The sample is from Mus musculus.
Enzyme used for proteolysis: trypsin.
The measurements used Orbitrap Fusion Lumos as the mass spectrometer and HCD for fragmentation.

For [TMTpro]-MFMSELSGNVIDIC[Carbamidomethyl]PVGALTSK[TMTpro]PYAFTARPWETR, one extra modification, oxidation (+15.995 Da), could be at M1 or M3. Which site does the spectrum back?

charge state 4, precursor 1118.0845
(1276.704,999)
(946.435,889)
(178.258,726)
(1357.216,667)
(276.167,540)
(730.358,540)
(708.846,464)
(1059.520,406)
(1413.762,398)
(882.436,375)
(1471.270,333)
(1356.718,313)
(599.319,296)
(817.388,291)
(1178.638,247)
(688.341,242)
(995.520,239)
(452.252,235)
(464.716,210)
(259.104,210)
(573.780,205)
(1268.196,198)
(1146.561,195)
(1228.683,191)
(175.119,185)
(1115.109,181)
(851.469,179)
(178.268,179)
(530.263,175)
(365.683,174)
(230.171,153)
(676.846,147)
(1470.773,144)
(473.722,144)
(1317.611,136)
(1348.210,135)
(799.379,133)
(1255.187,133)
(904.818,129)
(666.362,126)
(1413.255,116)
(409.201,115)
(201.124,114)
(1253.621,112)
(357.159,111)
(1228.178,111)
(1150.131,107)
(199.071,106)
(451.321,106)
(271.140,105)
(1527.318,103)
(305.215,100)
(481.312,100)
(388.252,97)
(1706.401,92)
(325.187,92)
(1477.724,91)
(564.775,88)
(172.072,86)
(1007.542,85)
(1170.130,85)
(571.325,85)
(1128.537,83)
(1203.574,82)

Answer: M1 ([TMTpro]-M[Oxidation]FMSELSGNVIDIC[Carbamidomethyl]PVGALTSK[TMTpro]PYAFTARPWETR). M1 accounts for b1 at 452.252 and b2 at 599.319, which M3 cannot do.

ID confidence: 0.99
Ions assigned:
1276.70	y20^2+
946.44	b5
1357.22	y21^2+ M+1
276.17	y2
730.36	b3
1059.52	b6
882.44	b5-CH4SO
1471.27	y23^2+ M+1
1356.72	y21^2+
599.32	b2
817.39	b4
1178.64	y18^2+
688.34	y5
995.52	b6-CH4SO
452.25	b1
259.10	internal-SGN
1268.20	y20-NH3^2+
1146.56	b7
1228.68	y19^2+ M+1
175.12	y1
851.47	y20^3+
1470.77	y23^2+
1317.61	b9
1348.21	y21-NH3^2+
799.38	b4-H2O
904.82	y21^3+
666.36	b3-CH4SO
1413.26	y22^2+
201.12	internal-LS
1253.62	b9-CH4SO
357.16	internal-C[Carbamidomethyl]PV
1228.18	y19^2+
1150.13	y17^2+
271.14	internal-GNV
1527.32	y24^2+
305.22	tag ion
325.19	internal-PVGA
1477.72	y12-NH3
172.07	internal-GN
1007.54	y14^2+
1170.13	y18-NH3^2+
571.33	a2
1128.54	b7-H2O
1203.57	b8